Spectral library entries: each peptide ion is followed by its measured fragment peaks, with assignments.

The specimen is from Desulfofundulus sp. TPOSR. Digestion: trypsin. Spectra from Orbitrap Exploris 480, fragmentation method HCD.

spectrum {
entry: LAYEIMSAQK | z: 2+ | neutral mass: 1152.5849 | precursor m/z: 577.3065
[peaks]
(101.07, 3) (Imm-Q)
(102.06, 4) (Imm-E)
(104.05, 7) (Imm-M)
(106.05, 2)
(110.07, 4)
(120.08, 13)
(129.10, 27) (y1-H2O)
(130.09, 4) (y1-NH3)
(136.08, 41) (Imm-Y)
(141.10, 2)
(147.11, 25) (y1)
(147.13, 2)
(157.13, 24) (a2)
(169.10, 3)
(173.13, 2)
(175.12, 4)
(185.13, 18) (b2)
(185.17, 16)
(185.19, 2)
(191.12, 2)
(197.13, 2)
(199.18, 4)
(200.14, 5)
(201.12, 3)
(207.11, 4)
(213.16, 33)
(213.19, 2)
(215.14, 3)
(218.15, 38)
(219.11, 6)
(227.18, 2)
(233.10, 9)
(235.09, 2)
(243.13, 2)
(257.16, 2) (y2-H2O)
(258.15, 5) (y2-NH3)
(259.10, 2)
(261.09, 8)
(263.09, 5)
(265.12, 9)
(275.17, 5) (y2)
(284.20, 3)
(293.11, 16)
(303.17, 3)
(315.21, 6)
(318.18, 3)
(332.20, 3)
(343.24, 2)
(346.21, 4) (y3)
(348.20, 4) (b3)
(360.23, 40)
(364.15, 4) (AYE internal)
(365.22, 100)
(390.13, 3)
(391.14, 4)
(392.14, 4)
(403.27, 6)
(406.20, 5) (YEI internal)
(429.25, 2)
(431.27, 13)
(433.17, 2)
(433.24, 14) (y4)
(464.29, 11)
(477.24, 5) (b4)
(488.27, 3)
(499.29, 2)
(511.96, 2)
(513.25, 2)
(547.26, 2) (y5-NH3)
(559.36, 2)
(564.28, 20) (y5)
(579.31, 10)
(596.30, 2)
(603.32, 3)
(611.32, 3)
(632.31, 2)
(646.83, 2)
(649.34, 11)
(650.35, 12)
(677.37, 27) (y6)
(679.37, 3)
(692.32, 2)
(716.40, 2)
(762.43, 4)
(763.44, 7)
(767.92, 2)
(788.40, 2) (y7-H2O)
(789.40, 2)
(806.41, 21) (y7)
(829.48, 3)
(891.47, 5)
(892.48, 9)
(893.48, 14)
(910.50, 2)
(928.50, 3)
(969.47, 23) (y8)
(1022.52, 6)
(1040.51, 9) (y9)
(1041.52, 12) (y9 isotope)
(1191.61, 2)
}
How sure: fairly confident

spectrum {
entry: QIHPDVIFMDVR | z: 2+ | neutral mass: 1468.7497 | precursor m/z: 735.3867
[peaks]
(102.06, 3)
(110.07, 30) (Imm-H)
(120.08, 3) (Imm-F)
(121.29, 3)
(129.10, 8)
(136.08, 6)
(138.07, 2)
(143.12, 8)
(147.11, 4)
(159.09, 4)
(171.11, 5)
(175.12, 11) (y1)
(185.17, 5) (VI-CO internal)
(196.15, 4)
(197.13, 3)
(213.16, 2) (VI internal)
(214.12, 2)
(214.16, 7) (a2)
(215.14, 3)
(224.14, 10) (b2-H2O)
(233.13, 5)
(235.12, 5) (HP internal)
(243.14, 3)
(251.15, 3) (IH internal)
(261.13, 3)
(274.19, 47) (y2)
(274.22, 3)
(279.15, 3)
(300.16, 6)
(312.16, 3) (PDV internal)
(318.15, 4)
(318.19, 2)
(334.19, 5)
(343.19, 2)
(344.17, 3)
(361.20, 19) (b3-H2O)
(362.18, 12) (b3-NH3)
(379.21, 28) (b3)
(403.24, 2)
(425.25, 3)
(469.31, 2)
(519.83, 2)
(546.29, 4) (y9++)
(571.34, 3)
(604.89, 4)
(605.81, 13) (y10-H2O++)
(614.81, 20) (y10++)
(636.35, 2)
(667.33, 3) (y5)
(673.34, 3) (b6-NH3)
(686.40, 5)
(688.40, 9)
(689.41, 11)
(699.72, 2)
(700.05, 3)
(700.39, 3)
(707.32, 7)
(709.40, 3)
(717.37, 5)
(725.94, 3)
(726.38, 21) (p-H2O++)
(726.88, 34) (p-NH3++)
(741.44, 3)
(741.94, 3)
(744.93, 5)
(752.92, 5)
(755.47, 5)
(780.47, 14)
(781.48, 17)
(809.77, 3)
(818.37, 2)
(835.48, 2)
(836.46, 3)
(845.48, 2)
(845.98, 3)
(870.51, 4)
(879.49, 9) (y7)
(894.42, 2)
(899.54, 3)
(902.90, 2)
(903.41, 3)
(937.43, 4)
(955.44, 6)
(977.50, 2)
(994.50, 8) (y8)
(996.44, 2)
(1038.66, 5)
(1040.57, 3)
(1049.08, 4)
(1049.56, 4)
(1070.61, 4)
(1073.56, 2) (y9-H2O)
(1091.56, 100) (y9)
(1178.57, 4) (b10-H2O)
(1179.55, 10) (b10-NH3)
(1196.59, 6) (b10)
(1208.76, 4)
(1228.62, 12) (y10)
(1256.68, 3)
(1257.71, 2)
}
How sure: confident

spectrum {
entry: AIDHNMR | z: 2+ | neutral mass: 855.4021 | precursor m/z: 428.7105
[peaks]
(110.07, 13) (Imm-H)
(129.10, 15)
(157.13, 79) (a2)
(175.12, 13) (y1)
(185.13, 13) (b2)
(253.09, 5) (DH internal)
(279.14, 32) (y4++)
(300.16, 4) (b3)
(327.64, 10) (y5-H2O++)
(336.65, 38) (y5++)
(346.33, 4)
(393.19, 15) (y6++)
(403.18, 6) (y3-NH3)
(419.71, 4) (p-H2O++)
(420.20, 21) (y3)
(557.27, 56) (y4)
(655.27, 6) (y5-NH3)
(672.29, 100) (y5)
(785.38, 4) (y6)
}
How sure: confident

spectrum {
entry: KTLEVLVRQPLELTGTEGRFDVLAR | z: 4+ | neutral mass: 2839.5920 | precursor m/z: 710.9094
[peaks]
(100.54, 4)
(100.58, 5)
(100.62, 4)
(101.07, 4) (Imm-Q)
(101.11, 5) (a1)
(110.07, 3)
(120.08, 6) (Imm-F)
(129.10, 67)
(136.08, 6)
(144.23, 2)
(147.11, 4)
(159.09, 4)
(173.13, 3)
(175.12, 10) (y1)
(183.15, 3)
(185.13, 4) (LA internal)
(185.17, 3)
(187.14, 4)
(201.13, 3)
(212.14, 2) (b2-H2O)
(230.15, 7) (b2)
(246.16, 4) (y2)
(282.18, 2)
(323.10, 2)
(458.31, 7) (y4)
(467.27, 10) (y8++)
(470.31, 3) (b8++)
(534.33, 4) (b9++)
(571.34, 3) (b5)
(573.34, 3) (y5)
(592.33, 3)
(598.58, 3)
(627.69, 5)
(645.88, 3)
(661.35, 4) (y12++)
(661.85, 6) (y12++ isotope)
(670.78, 5)
(686.71, 6) (y18+++)
(695.90, 2)
(699.90, 6)
(701.88, 3)
(702.66, 3)
(702.90, 6)
(704.42, 3)
(705.70, 3)
(706.41, 20) (p-H2O++++)
(706.66, 43) (p-NH3++++)
(706.90, 49) (p-NH3++++ isotope)
(707.15, 45) (p-NH3++++ 2nd isotope)
(707.40, 16) (p-NH3++++ 3rd isotope)
(717.40, 4)
(717.89, 7) (y13++)
(719.74, 11) (y19+++)
(757.43, 18) (y20+++)
(782.41, 6) (y14++)
(790.45, 31) (y21+++)
(795.44, 3)
(828.45, 3)
(831.26, 4)
(833.47, 36) (y22+++)
(845.49, 3)
(856.50, 3)
(865.17, 3)
(870.96, 4)
(871.17, 64) (y23+++)
(887.48, 11) (y16++)
(890.18, 3)
(890.50, 5)
(898.84, 8)
(899.17, 17)
(904.84, 100) (y24+++)
(908.17, 9)
(940.54, 5)
(941.03, 9)
(942.98, 3) (y17-NH3++)
(944.48, 3)
(951.51, 4) (y17++)
(952.01, 5) (y17++ isotope)
(959.51, 3)
(1021.53, 3)
(1128.12, 4)
(1174.58, 3)
(1219.16, 3)
}
How sure: confident